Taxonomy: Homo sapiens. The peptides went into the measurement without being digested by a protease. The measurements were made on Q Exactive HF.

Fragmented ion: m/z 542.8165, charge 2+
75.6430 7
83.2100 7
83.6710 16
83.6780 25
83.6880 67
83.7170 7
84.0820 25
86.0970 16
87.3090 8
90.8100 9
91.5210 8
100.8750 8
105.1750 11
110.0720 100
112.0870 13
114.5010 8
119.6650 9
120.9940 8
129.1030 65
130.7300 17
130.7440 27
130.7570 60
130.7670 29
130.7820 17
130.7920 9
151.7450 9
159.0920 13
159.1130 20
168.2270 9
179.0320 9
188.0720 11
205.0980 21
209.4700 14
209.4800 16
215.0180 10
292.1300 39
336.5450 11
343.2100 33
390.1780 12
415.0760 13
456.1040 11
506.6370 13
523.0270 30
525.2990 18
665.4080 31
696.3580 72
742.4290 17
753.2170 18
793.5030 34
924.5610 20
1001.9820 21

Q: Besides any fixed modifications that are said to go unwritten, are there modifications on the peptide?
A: No, none.

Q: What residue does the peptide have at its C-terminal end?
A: Tryptophan (W)

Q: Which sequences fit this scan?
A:
1) SVRPPKKSW, secure, 98%

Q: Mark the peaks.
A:
ion	m/z
K-NH3 immonium	84.0820
R-NH3 immonium	112.0870
W immonium	159.0920
a2	159.1130
y1	205.0980
y2	292.1300
b3	343.2100
b6	665.4080
y6	742.4290
b7	793.5030